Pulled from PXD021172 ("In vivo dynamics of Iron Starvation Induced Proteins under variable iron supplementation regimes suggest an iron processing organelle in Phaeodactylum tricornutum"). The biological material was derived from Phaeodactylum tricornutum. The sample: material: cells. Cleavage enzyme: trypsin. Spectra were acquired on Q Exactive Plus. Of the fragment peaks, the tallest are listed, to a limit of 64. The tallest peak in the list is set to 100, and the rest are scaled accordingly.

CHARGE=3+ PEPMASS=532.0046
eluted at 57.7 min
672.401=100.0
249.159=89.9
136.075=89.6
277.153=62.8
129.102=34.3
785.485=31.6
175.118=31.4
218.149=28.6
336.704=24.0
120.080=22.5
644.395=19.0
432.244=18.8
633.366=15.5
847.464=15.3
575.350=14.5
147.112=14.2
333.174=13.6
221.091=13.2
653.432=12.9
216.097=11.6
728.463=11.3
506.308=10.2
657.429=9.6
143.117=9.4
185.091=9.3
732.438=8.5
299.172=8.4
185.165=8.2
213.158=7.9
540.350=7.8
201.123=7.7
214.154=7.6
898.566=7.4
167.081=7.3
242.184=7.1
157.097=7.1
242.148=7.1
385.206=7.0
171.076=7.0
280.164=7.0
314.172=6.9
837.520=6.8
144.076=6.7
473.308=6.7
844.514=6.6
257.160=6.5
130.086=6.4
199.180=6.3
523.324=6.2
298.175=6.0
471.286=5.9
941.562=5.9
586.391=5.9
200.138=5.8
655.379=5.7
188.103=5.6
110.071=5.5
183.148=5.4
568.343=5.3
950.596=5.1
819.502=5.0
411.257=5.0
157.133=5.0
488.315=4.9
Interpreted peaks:
147.112 → y1
218.149 → y2
333.174 → y3
432.244 → y4
644.395 → y6
844.514 → y8
941.562 → y9
471.286 → y9^2
242.184 → b2
540.350 → b5
653.432 → b6
837.520 → b8
950.596 → b9
129.102 → y1-H2O
130.086 → y1-NH3
200.138 → y2-H2O
201.123 → y2-NH3
732.438 → y14-NH3^2
523.324 → b5-NH3
819.502 → b8-H2O
Peptide: LKIQGIPSLIVVDAK 99%
Mods: none
Formula: C74H132N18O20
Calculated monoisotopic mass: 1592.9865 Da
Precursor error: +3.4 ppm
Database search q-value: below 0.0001
Species: Phaeodactylum tricornutum
Neutral mass: 1592.992 Da
Order not shown by the fragments: L1-K2, I3-G5, I10-V11